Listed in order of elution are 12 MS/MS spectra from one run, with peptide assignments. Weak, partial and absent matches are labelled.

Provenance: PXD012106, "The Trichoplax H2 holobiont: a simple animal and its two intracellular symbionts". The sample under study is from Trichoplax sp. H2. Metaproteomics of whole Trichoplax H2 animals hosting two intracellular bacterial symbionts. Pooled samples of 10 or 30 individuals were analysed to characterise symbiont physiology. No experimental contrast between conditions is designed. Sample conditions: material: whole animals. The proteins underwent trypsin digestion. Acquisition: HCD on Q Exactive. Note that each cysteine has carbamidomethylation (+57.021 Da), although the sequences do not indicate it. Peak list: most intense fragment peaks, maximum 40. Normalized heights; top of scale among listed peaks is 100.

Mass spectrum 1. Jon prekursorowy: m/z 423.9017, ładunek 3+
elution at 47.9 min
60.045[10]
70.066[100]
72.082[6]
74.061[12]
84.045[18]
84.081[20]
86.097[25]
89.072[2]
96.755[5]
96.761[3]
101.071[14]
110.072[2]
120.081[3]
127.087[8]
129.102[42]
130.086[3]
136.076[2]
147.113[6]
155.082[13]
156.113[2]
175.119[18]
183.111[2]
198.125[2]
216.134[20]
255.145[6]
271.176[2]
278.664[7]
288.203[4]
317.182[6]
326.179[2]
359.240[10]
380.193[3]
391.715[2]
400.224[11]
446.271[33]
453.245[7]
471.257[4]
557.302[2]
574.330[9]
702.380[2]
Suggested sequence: SKTPGPGAQSALR - 99%
Theoretical neutral mass: 1268.6837 Da
Precursor error: -0.3 ppm
Intensity explained: 81%
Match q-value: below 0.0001
Assigned peaks: imm. P (70.066), y4 (446.271), imm. L/I (86.097), b2 (216.134), imm. K-NH3 (84.081), y1 (175.119), imm. Q-NH3 (84.045), imm. Q (101.071), internal PG (155.082), imm. T (74.061), y8++ (400.224), a1 (60.045), y3 (359.240), y5 (574.330), internal PG-CO (127.087), y5-H2O++ (278.664), b5-H2O (453.245), b3 (317.182), y2 (288.203), b5 (471.257), internal PGPGA (380.193), y2-NH3 (271.176), y5-NH3 (557.302), y8-NH3++ (391.715), b2-H2O (198.125)

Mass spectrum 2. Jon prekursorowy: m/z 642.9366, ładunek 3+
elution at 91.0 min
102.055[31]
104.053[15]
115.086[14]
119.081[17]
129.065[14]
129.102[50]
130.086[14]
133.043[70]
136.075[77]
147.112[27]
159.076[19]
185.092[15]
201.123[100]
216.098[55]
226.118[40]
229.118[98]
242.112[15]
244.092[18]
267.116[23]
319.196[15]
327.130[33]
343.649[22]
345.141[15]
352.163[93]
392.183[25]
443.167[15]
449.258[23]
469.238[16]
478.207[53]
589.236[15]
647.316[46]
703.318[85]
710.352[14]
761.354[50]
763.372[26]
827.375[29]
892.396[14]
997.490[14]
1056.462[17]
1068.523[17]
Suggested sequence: SPGINYETCSDPQGCNK - 90%
Theoretical neutral mass: 1925.7884 Da
Precursor error: -0.2 ppm
Intensity explained: 48%
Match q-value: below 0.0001
Assigned peaks: y6++ (352.163), y6 (703.318), imm. Y (136.075), imm. C(cam) (133.043), y4 (478.207), y1-H2O (129.102), b7 (761.354), imm. E (102.055), y1 (147.112), y6-NH3++ (343.649), b5 (469.238), internal PQGC (443.167), y5-NH3 (589.236), b2 (185.092), b3 (242.112), y1-NH3 (130.086)

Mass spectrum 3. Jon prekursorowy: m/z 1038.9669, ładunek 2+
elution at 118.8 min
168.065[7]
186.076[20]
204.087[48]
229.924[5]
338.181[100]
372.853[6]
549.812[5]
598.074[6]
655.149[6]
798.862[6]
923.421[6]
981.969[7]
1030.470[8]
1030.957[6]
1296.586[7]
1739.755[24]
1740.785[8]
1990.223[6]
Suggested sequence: FEGSGNITRTCLENCYR - 60% or another sequence or form - 40%
Assigned peaks: y2 (338.181), b15 (1739.755), prec-NH3++ (1030.470)

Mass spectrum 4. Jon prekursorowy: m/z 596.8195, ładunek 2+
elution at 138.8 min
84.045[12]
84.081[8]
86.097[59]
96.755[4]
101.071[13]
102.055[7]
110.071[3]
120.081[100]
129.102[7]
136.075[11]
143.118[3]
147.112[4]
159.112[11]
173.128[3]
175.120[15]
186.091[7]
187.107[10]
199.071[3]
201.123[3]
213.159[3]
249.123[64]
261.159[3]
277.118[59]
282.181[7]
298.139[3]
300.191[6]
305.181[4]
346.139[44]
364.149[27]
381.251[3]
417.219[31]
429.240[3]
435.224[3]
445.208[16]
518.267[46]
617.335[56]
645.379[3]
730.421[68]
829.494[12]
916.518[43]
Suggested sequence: FESVLVTGANR - 99%
Theoretical neutral mass: 1191.6248 Da
Precursor error: -0.3 ppm
Intensity explained: 89%
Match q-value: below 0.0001
Assigned peaks: imm. F (120.081), y7 (730.421), a2 (249.123), imm. L/I (86.097), b2 (277.118), y6 (617.335), y5 (518.267), b3-H2O (346.139), y9 (916.518), y4 (417.219), b3 (364.149), b4-H2O (445.208), y1 (175.120), y8 (829.494), imm. E-H2O (84.045), internal SV-CO (159.112), internal SV (187.107), internal SVL-H2O (282.181), imm. E (102.055), internal SVL (300.191), internal VL (213.159), internal VT-CO (173.128), internal VT (201.123)

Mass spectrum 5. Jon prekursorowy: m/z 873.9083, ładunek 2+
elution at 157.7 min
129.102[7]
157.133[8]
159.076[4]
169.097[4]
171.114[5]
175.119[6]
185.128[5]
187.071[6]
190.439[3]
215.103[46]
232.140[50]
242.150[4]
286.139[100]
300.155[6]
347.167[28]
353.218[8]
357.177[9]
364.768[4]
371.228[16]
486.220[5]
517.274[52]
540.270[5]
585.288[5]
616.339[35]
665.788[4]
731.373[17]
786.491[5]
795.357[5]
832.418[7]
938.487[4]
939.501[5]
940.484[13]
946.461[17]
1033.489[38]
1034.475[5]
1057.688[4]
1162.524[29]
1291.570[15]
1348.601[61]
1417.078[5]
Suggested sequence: VDALGEESNTDVGIDGR - 99%
Theoretical neutral mass: 1745.8068 Da
Precursor error: -2.7 ppm
Intensity explained: 85%
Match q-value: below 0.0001
Assigned peaks: b3 (286.139), y13 (1348.601), y5 (517.274), y2 (232.140), b2 (215.103), y10 (1033.489), y6 (616.339), y11 (1162.524), y3 (347.167), y9 (946.461), y7 (731.373), y12 (1291.570), internal DALG (357.177), internal AL-CO (157.133), y8 (832.418), internal DAL (300.155), internal DA (187.071), y1 (175.119), internal AL (185.128), b6 (585.288), internal LG (171.114), internal DA-CO (159.076), internal ALG (242.150), y13-H2O++ (665.788)

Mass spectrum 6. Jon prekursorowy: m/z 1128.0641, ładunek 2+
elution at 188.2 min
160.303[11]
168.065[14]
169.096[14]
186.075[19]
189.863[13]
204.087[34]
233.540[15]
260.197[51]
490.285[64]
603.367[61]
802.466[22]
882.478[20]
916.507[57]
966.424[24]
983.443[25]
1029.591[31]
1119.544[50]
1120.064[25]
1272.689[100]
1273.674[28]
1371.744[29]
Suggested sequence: APASNNSNQVNELNAQITELK - 90%
Theoretical neutral mass: 2254.1190 Da
Precursor error: -2.4 ppm
Intensity explained: 75%
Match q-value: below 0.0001
Assigned peaks: y11 (1272.689), y4 (490.285), y5 (603.367), y8 (916.507), y2 (260.197), prec-NH3++ (1119.544), y9 (1029.591), y12 (1371.744), b10 (983.443), b10-NH3 (966.424), y7 (802.466), b2 (169.096)

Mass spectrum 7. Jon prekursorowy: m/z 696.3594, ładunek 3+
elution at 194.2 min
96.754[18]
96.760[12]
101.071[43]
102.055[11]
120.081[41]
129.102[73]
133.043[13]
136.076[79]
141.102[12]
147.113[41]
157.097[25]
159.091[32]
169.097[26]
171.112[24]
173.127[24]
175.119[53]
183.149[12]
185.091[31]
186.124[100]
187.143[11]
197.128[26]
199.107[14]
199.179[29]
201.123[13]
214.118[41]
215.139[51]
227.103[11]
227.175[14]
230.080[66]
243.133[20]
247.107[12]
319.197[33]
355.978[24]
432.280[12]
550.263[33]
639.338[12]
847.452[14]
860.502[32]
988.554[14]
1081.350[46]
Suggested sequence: NVASNSNDPSLQDTVIITAK - 90%
Theoretical neutral mass: 2086.0542 Da
Precursor error: +1.0 ppm
Intensity explained: 34%
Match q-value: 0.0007
Assigned peaks: a2 (186.124), y1-H2O (129.102), imm. Q (101.071), b2 (214.118), y1 (147.113), y3 (319.197), y8 (860.502), y9 (988.554), y2-NH3 (201.123), y4 (432.280)

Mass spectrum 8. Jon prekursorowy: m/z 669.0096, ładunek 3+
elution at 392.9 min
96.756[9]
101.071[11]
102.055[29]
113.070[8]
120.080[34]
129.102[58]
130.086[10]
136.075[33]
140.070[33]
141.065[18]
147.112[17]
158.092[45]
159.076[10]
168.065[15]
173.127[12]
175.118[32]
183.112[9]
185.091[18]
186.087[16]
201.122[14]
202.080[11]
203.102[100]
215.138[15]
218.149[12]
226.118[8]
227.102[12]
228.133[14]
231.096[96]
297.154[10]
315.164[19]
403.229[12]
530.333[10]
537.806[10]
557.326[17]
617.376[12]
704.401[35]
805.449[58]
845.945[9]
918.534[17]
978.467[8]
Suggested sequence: NAESAIEALKEYEPELAK - 90%
Theoretical neutral mass: 2004.0052 Da
Precursor error: +0.9 ppm
Intensity explained: 29%
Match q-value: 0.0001
Assigned peaks: y1-H2O (129.102), a2 (158.092), imm. Y (136.075), imm. E (102.055), y1 (147.112), y5 (557.326), b2 (186.087), y2-NH3 (201.122), y2 (218.149), y1-NH3 (130.086), y15++ (845.945), y8 (978.467)

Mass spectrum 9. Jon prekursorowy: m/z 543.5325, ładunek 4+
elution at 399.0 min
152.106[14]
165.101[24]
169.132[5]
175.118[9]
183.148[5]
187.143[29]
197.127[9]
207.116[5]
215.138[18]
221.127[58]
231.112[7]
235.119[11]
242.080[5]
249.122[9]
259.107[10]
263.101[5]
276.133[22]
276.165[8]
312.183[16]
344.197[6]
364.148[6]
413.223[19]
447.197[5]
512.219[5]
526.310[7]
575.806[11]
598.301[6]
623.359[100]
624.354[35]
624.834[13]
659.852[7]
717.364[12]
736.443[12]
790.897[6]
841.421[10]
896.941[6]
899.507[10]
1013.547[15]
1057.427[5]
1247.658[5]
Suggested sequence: LTFQTFDAPHNYIPLHTR - 99%
Theoretical neutral mass: 2170.0960 Da
Precursor error: +2.3 ppm
Intensity explained: 78%
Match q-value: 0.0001
Assigned peaks: y5 (623.359), internal TF-CO (221.127), a2 (187.143), internal FQ (276.133), y3 (413.223), b2 (215.138), y5++ (312.183), y8 (1013.547), y6 (736.443), y12++ (717.364), y9++ (575.806), internal PH (235.119), y7 (899.507), y14++ (841.421), y1 (175.118), internal TF (249.122), b2-H2O (197.127), y2 (276.165), y4 (526.310), y11++ (659.852), internal TF-H2O (231.112), y15-NH3++ (896.941), internal TFD (364.148), y13++ (790.897), b3-H2O (344.197), internal PHNY (512.219), y10 (1247.658), internal FD (263.101), y3++ (207.116)

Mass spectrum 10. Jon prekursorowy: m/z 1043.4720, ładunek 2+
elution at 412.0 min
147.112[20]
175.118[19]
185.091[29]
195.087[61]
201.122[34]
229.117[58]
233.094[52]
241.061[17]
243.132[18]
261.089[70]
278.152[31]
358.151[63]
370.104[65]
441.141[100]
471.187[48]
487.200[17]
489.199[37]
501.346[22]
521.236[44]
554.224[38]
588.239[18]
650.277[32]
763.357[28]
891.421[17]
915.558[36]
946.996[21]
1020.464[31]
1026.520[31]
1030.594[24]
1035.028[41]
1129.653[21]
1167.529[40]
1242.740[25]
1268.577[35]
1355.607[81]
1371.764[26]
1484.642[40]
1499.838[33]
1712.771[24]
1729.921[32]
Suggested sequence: EMIDLESTFEQLENEMK - 99%
Theoretical neutral mass: 2084.9282 Da
Precursor error: +0.6 ppm
Intensity explained: 50%
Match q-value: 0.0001
Assigned peaks: y11 (1355.607), b2 (261.089), internal ID (229.117), a2 (233.094), b4-H2O (471.187), y4 (521.236), y9 (1167.529), y12 (1484.642), b4 (489.199), y10 (1268.577), internal ID-CO (201.122), y5 (650.277), y2 (278.152), y8 (1020.464), y6 (763.357), y14 (1712.771), y1 (147.112), internal LE (243.132), y7 (891.421)
Further peaks fit a co-eluting peptide: GHYTEGAELVDSVLDVVRK (2+, m/z 1044.04): b2 (195.087), b3 (358.151), y4 (501.346), b5 (588.239), y8 (915.558), y10 (1129.653), y11 (1242.740), y14 (1499.838), y16 (1729.921)

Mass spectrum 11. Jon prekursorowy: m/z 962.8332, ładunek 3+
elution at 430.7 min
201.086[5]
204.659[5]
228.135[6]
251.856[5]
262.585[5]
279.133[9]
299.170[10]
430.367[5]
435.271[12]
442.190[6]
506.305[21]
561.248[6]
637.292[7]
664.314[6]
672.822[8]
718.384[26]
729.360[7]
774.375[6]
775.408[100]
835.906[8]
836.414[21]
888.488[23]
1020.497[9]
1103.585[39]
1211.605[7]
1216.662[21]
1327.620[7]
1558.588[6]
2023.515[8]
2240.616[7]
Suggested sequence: SDGSITNEELNIAINVLSQIGPDAFLR - 90%
Theoretical neutral mass: 2885.4771 Da
Precursor error: +0.2 ppm
Intensity explained: 66%
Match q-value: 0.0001
Assigned peaks: y7 (775.408), y10 (1103.585), y6 (718.384), y8 (888.488), y11 (1216.662), y4 (506.305), y3 (435.271), internal NIA (299.170), b6 (561.248), b5-H2O (442.190), internal LN (228.135)

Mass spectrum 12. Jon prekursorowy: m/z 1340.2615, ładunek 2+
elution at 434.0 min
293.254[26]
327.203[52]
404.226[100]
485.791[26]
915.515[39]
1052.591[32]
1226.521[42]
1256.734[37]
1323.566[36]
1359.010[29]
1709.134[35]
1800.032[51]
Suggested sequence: IVNIVDNISQLTILEVADLNELLK - 60% or another sequence or form - 40%
Assigned peaks: b3 (327.203), y8 (915.515), y11 (1256.734)